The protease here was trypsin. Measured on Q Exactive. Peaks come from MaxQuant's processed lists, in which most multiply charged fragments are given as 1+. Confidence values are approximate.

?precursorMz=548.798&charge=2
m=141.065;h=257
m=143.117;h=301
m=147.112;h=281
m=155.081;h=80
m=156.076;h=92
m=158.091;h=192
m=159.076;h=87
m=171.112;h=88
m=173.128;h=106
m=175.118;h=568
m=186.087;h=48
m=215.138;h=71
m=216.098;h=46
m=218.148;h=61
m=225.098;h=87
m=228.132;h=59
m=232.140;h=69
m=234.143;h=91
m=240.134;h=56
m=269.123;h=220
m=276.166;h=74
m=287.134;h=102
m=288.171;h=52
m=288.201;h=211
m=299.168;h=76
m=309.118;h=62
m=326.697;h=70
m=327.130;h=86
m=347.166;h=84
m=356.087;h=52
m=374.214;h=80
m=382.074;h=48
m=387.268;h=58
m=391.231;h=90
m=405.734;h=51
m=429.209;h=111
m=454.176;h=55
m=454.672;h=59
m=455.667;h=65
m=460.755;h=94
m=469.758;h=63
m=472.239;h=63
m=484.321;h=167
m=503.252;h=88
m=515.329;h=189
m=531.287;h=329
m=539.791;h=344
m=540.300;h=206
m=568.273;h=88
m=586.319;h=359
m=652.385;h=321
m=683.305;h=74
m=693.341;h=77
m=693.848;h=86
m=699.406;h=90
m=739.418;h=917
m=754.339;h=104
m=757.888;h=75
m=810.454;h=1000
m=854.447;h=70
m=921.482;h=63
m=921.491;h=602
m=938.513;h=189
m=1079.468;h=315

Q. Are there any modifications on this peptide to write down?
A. No, nothing to report.

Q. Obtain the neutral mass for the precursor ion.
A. Neutral mass = 2 × (m/z − 1.00728) = 1095.581 Da.

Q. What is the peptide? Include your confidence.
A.
  GTQASHQVLR: 0.99

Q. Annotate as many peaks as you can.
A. {"b2-H2O": 141.065, "y1-NH3": 158.091, "b2": 159.076, "y1": 175.118, "internal-SH": 225.098, "internal-QV": 228.132, "b3-H2O": 269.123, "b3": 287.134, "y2": 288.201, "y5^2": 326.697, "y3": 387.268, "y7^2": 405.734, "y8-H2O^2": 460.755, "y8^2": 469.758, "y4": 515.329, "precursor-H2O^2": 539.791, "y5": 652.385, "y6": 739.418, "y7": 810.454, "y8-NH3": 921.491, "y8": 938.513}

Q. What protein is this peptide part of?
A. Transformation/transcription domain-associated protein (TRRAP, Q9Y4A5), residues 3626 to 3635.

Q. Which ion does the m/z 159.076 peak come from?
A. m/z 159.076 represents b2, namely the first 2 residues (GT), charge 1+.

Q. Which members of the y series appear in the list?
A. y1, y2, y3, y4, y5, y6, y7 and y8.